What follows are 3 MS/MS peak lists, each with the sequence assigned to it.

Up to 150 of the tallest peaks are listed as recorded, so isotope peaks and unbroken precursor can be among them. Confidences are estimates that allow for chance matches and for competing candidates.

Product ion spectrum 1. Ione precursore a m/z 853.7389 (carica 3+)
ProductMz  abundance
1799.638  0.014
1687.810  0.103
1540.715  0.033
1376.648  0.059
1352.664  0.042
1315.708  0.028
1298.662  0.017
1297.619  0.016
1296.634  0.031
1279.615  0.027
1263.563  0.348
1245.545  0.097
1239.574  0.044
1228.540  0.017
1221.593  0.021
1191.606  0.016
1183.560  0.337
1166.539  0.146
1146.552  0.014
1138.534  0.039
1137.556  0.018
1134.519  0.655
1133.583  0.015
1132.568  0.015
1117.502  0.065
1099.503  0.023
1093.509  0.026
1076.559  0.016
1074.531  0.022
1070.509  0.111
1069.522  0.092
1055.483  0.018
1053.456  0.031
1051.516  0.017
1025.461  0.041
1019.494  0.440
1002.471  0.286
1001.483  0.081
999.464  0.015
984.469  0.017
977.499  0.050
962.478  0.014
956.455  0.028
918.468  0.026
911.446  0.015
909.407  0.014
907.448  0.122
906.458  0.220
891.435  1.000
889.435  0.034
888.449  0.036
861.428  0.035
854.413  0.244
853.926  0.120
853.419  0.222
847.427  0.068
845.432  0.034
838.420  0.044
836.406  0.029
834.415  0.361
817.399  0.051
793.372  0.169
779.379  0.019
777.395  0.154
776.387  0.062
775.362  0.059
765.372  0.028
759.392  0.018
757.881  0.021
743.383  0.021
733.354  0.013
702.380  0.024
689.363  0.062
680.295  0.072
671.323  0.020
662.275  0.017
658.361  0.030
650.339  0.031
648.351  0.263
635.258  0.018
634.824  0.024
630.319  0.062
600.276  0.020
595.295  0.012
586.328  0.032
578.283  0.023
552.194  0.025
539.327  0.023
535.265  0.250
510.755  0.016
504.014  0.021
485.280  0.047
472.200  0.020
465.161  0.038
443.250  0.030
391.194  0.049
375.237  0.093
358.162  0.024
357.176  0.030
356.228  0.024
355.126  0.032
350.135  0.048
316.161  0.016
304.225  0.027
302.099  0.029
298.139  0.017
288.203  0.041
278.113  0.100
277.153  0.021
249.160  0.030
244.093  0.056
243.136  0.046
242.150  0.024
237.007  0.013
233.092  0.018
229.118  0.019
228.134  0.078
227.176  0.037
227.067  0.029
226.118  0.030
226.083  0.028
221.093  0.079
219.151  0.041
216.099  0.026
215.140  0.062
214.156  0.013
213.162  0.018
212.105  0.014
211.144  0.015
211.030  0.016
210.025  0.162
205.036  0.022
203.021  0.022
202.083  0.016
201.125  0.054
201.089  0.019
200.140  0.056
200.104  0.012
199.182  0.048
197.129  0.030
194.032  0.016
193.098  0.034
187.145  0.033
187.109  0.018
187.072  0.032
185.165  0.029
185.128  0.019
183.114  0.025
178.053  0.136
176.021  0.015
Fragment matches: 288.20 -> y2 +LR | 375.24 -> y3 +S | 535.27 -> y4 +C[+57.0215] | 648.35 -> y5 +L | 777.40 -> y6 +E | 834.42 -> y7 +G | 891.44 -> y8 +G | 1019.49 -> y9 +Q | 1134.52 -> y10 +D | 1263.56 -> y11 +E | 1376.65 -> y12 +L | 221.09 -> b2 +YG | 350.14 -> b3 +E | 465.16 -> b4 +D | 552.19 -> b5 +S | 680.30 -> b6 +K | 793.37 -> b7 +L | 906.46 -> b8 +I | 1069.52 -> b9 +Y | 1183.56 -> b10 +N | 1540.72 -> b13 +LED | 1001.48 -> y9-H2O | 1002.47 -> y9-NH3 | 1117.50 -> y10-NH3 | 1245.55 -> y11-H2O | 662.28 -> b6-H2O | 775.36 -> b7-H2O | 888.45 -> b8-H2O | 889.44 -> b8-NH3 | 1051.52 -> b9-H2O | 1166.54 -> b10-NH3 | 1279.62 -> b11-NH3 | 193.10 -> a2 | 183.11 -> internal-SL-H2O | 187.07 -> internal-GE | 199.18 -> internal-LI-CO | 200.14 -> internal-NL-CO | 201.13 -> internal-SL | 215.14 -> internal-LE-CO | 216.10 -> internal-DQ-CO | 227.18 -> internal-LI | 228.13 -> internal-NL | 243.14 -> internal-LE | 244.09 -> internal-DQ | 249.16 -> internal-IY-CO | 277.15 -> internal-IY | 278.11 -> internal-YN | 302.10 -> internal-GED | 357.18 -> internal-NLE | 358.16 -> internal-LED | 391.19 -> internal-IYN | 472.20 -> internal-NLED
Call: YGEDSKLIYNLEDQGGELC[+57.0215]SLR 99%
Bonds covered: 19 of 21; Source protein: Histidine--tRNA ligase, mitochondrial (HTS1, P07263); Order not shown by the fragments: Y1-G2, L21-R22

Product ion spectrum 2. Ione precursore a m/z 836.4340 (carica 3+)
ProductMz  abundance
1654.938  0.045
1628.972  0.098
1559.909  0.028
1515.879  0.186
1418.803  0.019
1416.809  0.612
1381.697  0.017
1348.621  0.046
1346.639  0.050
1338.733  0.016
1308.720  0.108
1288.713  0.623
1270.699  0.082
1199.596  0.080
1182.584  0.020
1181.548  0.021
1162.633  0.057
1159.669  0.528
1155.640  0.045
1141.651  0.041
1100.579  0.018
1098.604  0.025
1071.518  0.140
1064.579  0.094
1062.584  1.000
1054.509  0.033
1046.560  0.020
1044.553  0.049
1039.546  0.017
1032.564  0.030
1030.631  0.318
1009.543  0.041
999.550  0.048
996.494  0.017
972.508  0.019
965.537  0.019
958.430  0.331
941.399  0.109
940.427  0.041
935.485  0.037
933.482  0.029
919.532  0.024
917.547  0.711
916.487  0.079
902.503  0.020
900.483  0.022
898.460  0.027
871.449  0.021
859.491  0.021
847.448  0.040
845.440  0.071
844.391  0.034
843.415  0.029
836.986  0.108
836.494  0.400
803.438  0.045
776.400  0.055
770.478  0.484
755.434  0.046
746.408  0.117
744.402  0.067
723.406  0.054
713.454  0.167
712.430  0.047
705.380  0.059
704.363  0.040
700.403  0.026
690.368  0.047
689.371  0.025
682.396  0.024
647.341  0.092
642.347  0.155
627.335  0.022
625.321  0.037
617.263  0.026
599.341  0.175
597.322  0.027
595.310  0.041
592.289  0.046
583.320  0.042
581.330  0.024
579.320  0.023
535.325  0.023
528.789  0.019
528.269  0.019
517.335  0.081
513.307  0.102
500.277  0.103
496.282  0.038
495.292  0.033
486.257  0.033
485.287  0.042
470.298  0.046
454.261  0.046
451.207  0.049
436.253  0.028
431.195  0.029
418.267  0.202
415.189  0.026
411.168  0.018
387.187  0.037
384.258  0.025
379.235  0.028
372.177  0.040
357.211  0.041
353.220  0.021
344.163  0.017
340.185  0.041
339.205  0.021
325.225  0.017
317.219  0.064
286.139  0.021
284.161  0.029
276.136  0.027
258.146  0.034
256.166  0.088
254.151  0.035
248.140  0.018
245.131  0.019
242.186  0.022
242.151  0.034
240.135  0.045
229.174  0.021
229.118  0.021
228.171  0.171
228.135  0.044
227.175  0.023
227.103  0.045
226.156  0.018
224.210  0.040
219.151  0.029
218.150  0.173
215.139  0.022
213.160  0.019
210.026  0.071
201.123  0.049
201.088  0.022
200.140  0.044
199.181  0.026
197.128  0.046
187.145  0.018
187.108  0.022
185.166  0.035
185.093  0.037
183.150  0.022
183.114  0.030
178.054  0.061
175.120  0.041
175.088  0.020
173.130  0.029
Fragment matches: 218.15 -> y2 +AK | 595.31 -> y5 +EFT | 723.41 -> y6 +K | 965.54 -> y8 +EL | 1062.58 -> y9 +P | 581.33 -> y10(2+) +V | 1308.72 -> y11 +F | 185.09 -> b2 +SP | 284.16 -> b3 +V | 431.20 -> b4 +M[+15.9949] | 617.26 -> b6 +AD | 844.39 -> b8 +LN | 958.43 -> b10 +GG | 1071.52 -> b11 +L | 1346.64 -> b13 +QF | 200.14 -> y2-H2O | 201.12 -> y2-NH3 | 940.43 -> b10-H2O | 941.40 -> b10-NH3 | 256.17 -> a3 | 228.14 -> internal-GGL | 340.19 -> internal-PEL | 344.16 -> internal-PVM[+15.9949] | 597.32 -> internal-PELKE | 219.15 -> y2+i
Call: SPVM[+15.9949]ADLNGGLQFVPELKEFTAK 99%
Bonds covered: 14 of 22; Source protein: Fatty acid synthase subunit alpha (FAS2, P19097); Order not shown by the fragments: S1-P2, A5-D6, L7-N8, E16-L17, E19-T21, A22-K23

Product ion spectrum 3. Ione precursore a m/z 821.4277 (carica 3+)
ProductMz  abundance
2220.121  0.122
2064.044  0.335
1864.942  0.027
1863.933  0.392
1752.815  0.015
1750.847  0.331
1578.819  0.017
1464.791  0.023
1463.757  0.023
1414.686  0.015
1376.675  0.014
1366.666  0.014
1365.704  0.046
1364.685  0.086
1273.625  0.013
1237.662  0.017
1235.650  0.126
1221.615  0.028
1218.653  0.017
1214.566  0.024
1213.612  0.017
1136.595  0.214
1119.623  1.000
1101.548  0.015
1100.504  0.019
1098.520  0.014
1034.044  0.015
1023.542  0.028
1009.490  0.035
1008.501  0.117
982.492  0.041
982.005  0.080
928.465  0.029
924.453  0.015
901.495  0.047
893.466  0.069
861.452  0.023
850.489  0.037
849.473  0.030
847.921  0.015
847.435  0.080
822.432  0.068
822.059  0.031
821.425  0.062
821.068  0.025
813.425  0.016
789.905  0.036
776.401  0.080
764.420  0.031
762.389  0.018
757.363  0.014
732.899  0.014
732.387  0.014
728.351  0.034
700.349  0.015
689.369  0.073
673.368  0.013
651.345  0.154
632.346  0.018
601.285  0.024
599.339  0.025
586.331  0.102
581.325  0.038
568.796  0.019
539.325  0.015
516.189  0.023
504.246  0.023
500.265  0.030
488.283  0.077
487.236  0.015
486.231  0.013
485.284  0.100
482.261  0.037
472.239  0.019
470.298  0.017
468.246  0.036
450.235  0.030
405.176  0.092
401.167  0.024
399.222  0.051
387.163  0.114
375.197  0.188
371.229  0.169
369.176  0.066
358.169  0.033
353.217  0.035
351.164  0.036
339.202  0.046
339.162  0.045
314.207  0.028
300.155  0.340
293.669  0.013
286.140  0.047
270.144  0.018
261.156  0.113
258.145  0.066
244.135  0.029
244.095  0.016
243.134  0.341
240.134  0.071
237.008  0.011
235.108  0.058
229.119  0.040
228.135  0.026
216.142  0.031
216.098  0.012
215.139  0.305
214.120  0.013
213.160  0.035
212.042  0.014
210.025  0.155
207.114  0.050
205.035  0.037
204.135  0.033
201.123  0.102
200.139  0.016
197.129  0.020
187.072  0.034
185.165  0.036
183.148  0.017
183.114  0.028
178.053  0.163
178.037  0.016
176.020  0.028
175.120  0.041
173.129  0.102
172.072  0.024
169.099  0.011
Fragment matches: 204.14 -> y2 +GK | 261.16 -> y3 +G | 375.20 -> y4 +N | 488.28 -> y5 +I | 651.35 -> y6 +Y | 764.42 -> y7 +I | 893.47 -> y8 +E | 1008.50 -> y9 +D | 1136.60 -> y10 +K | 568.80 -> y10(2+) | 1235.65 -> y11 +V | 1364.69 -> y12 +E | 1463.76 -> y13 +V | 732.39 -> y13(2+) | 1578.82 -> y14 +D | 789.91 -> y14(2+) | 1750.85 -> y16 +GD | 1863.93 -> y17 +L | 982.01 -> y18(2+) +V | 2064.04 -> y19 +T | 2220.12 -> y21 +GV | 243.13 -> b2 +LE | 300.16 -> b3 +G | 399.22 -> b4 +V | 500.27 -> b5 +T | 599.34 -> b6 +V | 1101.55 -> b20(2+) | 358.17 -> y4-NH3 | 1218.65 -> y11-NH3 | 482.26 -> b5-H2O | 581.33 -> b6-H2O | 776.40 -> b15-H2O(2+) | 215.14 -> a2 | 371.23 -> a4 | 821.43 -> p(3+) | 172.07 -> internal-NG | 173.13 -> internal-VT-CO | 183.11 -> internal-VT-H2O | 185.17 -> internal-VL-CO | 187.07 -> internal-EG | 200.14 -> internal-IN-CO | 201.12 -> internal-VT | 213.16 -> internal-VL | 228.14 -> internal-IN | 229.12 -> internal-VE | 240.13 -> internal-GVT-H2O | 258.15 -> internal-GVT | 286.14 -> internal-EGV | 314.21 -> internal-TVL | 401.17 -> internal-LGDD | 472.24 -> internal-EVKD | 216.14 -> a2+i | 244.14 -> b2+i | 1864.94 -> y17+i
Call: LEGVTVLGDDVEVKDEIYINGGK 99%
Bonds covered: 19 of 22; Source protein: Mannose-1-phosphate guanyltransferase (PSA1, P41940); Order not shown by the fragments: L1-E2, G8-D9, G22-K23

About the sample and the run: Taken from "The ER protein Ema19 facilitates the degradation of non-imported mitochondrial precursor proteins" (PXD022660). Species listed for the study: Chlamydomonas reinhardtii and Saccharomyces cerevisiae. Yeast grown in full glucose medium, glass-bead lysis, GFP-Trap pull-down, on-bead trypsin digest, C18 stage tips; 30 cm C18 column, 90 min gradient, Q Exactive HF, data-dependent top15 HCD. The protease used was trypsin. The mass spectrometer used for acquisition was Q Exactive HF. Fragment m/z values are singly charged equivalents where a charge could be assigned, and as recorded otherwise.